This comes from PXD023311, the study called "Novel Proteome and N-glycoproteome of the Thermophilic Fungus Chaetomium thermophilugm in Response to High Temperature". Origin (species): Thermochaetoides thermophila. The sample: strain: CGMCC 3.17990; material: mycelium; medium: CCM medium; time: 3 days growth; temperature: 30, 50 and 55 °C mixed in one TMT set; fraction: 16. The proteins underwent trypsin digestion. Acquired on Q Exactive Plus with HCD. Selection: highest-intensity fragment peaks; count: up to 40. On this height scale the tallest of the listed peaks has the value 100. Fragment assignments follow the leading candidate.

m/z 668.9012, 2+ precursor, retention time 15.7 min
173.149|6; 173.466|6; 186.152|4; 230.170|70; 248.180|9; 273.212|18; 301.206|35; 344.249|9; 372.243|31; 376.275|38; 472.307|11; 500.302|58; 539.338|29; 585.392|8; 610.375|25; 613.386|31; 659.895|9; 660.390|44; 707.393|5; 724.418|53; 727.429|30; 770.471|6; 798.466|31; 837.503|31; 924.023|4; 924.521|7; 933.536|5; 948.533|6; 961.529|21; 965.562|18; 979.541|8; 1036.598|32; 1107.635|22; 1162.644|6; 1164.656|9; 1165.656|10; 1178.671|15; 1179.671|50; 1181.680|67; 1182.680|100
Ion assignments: 376.275 -> y(1); 539.338 -> y(2); 610.375 -> y(3); 724.418 -> y(4); 837.503 -> y(5); 965.562 -> y(6); 1036.598 -> y(7); 301.206 -> b(1); 372.243 -> b(2); 500.302 -> b(3); 613.386 -> b(4); 727.429 -> b(5); 798.466 -> b(6); 961.529 -> b(7); 707.393 -> y(4)-NH3; 948.533 -> y(6)-NH3; 273.212 -> a(1); 344.249 -> a(2); 472.307 -> a(3); 585.392 -> a(4); 770.471 -> a(6); 933.536 -> a(7); 659.895 -> precursor-H2O++; 660.390 -> precursor-NH3++; 230.170 -> cleaved tag
Ranked matches:
* (tmt)-AAQINAYK(tmt) 99%
Formula: C55[13C]8H103N13[15N]2O16
Calculated monoisotopic mass: 1335.7916 Da
Explained intensity: 67%
Bond coverage: 7 of 7
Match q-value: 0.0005
From protein: GTPase rac-like protein (CTHT_0013050, G0S1B9)
Precursor neutral mass: 1335.788 Da